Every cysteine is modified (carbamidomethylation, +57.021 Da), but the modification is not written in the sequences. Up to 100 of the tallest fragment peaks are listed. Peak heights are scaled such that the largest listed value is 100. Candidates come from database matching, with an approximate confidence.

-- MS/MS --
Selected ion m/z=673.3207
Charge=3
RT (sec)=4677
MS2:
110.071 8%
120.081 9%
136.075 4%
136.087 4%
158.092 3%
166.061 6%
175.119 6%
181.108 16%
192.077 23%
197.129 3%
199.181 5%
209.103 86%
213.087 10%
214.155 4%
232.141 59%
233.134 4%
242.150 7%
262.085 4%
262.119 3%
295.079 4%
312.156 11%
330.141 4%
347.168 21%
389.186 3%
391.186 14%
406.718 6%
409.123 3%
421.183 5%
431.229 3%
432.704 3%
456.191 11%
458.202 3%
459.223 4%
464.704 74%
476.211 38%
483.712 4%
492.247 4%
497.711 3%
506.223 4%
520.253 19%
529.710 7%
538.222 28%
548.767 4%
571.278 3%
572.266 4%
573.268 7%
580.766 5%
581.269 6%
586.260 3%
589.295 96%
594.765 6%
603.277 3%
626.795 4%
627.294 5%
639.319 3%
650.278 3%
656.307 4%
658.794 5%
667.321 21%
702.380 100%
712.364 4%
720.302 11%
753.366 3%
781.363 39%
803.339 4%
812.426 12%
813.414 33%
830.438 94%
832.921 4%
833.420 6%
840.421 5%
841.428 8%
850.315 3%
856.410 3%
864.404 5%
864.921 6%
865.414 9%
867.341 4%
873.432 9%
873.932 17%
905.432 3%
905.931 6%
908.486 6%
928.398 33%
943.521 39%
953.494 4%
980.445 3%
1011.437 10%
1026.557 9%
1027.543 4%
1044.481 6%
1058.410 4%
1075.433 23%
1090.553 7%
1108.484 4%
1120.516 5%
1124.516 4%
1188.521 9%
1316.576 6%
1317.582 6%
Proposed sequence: AHPDVFNM[Oxidation]M[Oxidation]LQILEDGR
Chance of being right: 0.99
Mods: oxidation on M8 and oxidation on M9 | Calculated mass: 2016.9397 Da | Mass error: +0.3 ppm | Share of listed intensity explained: 85% | Bonds covered: 14 of 16 | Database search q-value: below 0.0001 | Residues the ladder does not order: A1-H2, P3-D4
Ion assignments: imm(H) (110.071), imm(F) (120.081), y1-NH3 (158.092), y1 (175.119), a2 (181.108), b2 (209.103), internal PD (213.087), internal LQ-CO (214.155), y2 (232.141), internal LQ (242.150), internal NM[Oxidation] (262.085), internal FN (262.119), internal M[Oxidation]M[Oxidation] (295.079), internal PDV (312.156), y3-NH3 (330.141), y3 (347.168), internal M[Oxidation]LQ (389.186), b7²⁺ (391.186), y7-H2O²⁺ (406.718), internal NM[Oxidation]M[Oxidation] (409.123), b4 (421.183), b8-NH3²⁺ (456.191), y4-H2O (458.202), internal PDVF (459.223), b8²⁺ (464.704), y4 (476.211), b5 (520.253), b9-NH3²⁺ (529.710), b9²⁺ (538.222), y5-NH3 (572.266), internal PDVFN (573.268), y5 (589.295), b10²⁺ (594.765), b11-NH3²⁺ (650.278), b11²⁺ (658.794), b6 (667.321), y6 (702.380), internal PDVFNM[Oxidation] (720.302), a7 (753.366), b7 (781.363), y7-H2O (812.426), y7-NH3 (813.414), y7 (830.438), b8-CH4SO (864.404), y15-CH4SO²⁺ (873.432), y15-CH4SO²⁺+i (873.932), y15²⁺ (905.432), y15²⁺+i (905.931), b8 (928.398), y8 (943.521), b9-CH4SO (1011.437), y9-CH4SO (1026.557), b9-NH3 (1058.410), b9 (1075.433), y9 (1090.553), b10-CH4SO (1124.516), b10 (1188.521), b11 (1316.576), b11+i (1317.582)

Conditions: Species: Lathyrus oleraceus. Recorded for this sample: material: chloroplast membrane fraction; extract: sucrose gradient membrane fraction, in-gel tryptic digest. Protein cleavage by trypsin. The experiment used Orbitrap Eclipse as its mass spectrometer.